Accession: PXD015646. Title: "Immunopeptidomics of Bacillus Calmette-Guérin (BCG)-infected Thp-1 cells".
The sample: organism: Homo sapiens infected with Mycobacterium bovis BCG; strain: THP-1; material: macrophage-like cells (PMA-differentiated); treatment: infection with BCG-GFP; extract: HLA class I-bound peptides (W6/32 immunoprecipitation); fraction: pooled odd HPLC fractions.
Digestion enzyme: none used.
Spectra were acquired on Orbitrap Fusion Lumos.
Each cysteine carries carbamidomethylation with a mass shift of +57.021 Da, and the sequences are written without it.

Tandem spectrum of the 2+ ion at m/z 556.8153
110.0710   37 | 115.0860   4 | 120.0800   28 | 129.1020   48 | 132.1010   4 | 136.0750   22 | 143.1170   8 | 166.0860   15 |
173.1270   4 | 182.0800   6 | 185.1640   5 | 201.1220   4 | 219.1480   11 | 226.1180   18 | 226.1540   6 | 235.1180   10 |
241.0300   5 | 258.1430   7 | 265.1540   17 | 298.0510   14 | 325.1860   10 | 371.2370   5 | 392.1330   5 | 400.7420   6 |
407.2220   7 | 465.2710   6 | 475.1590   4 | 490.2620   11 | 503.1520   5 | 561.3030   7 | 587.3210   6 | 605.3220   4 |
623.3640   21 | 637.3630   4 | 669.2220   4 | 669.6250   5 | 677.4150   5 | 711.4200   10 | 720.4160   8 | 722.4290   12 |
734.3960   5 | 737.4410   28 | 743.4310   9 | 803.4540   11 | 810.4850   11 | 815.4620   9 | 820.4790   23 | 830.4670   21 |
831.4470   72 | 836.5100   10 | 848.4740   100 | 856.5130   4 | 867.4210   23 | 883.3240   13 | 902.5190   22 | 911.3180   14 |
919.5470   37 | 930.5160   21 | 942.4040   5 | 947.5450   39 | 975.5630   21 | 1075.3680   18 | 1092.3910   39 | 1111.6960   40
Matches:
1. HPKLFPQVF (0.99)
Mods: none | Calculated mass: 1111.6179 Da | Intensity explained: 53% | Backbone bonds with an ion: 6 of 8 | Protein: G-protein coupled receptor 84 (GPR84, Q9NQS5) | Measured neutral mass: 1111.616 Da | Residues whose order the peaks leave open: K3-F5
Fragment ions:
166.0860  y(1)
265.1540  y(2)
490.2620  y(4)
975.5630  y(8)
235.1180  b(2)
623.3640  b(5)
720.4160  b(6)
848.4740  b(7)
947.5450  b(8)
830.4670  b(7)-H2O
831.4470  b(7)-NH3
930.5160  b(8)-NH3
465.2710  b(8)-H2O++
820.4790  a(7)
919.5470  a(8)
226.1180  PQ internal
226.1540  PK internal
325.1860  PQV internal
711.4200  PKLFPQ internal
110.0710  immonium H
120.0800  immonium F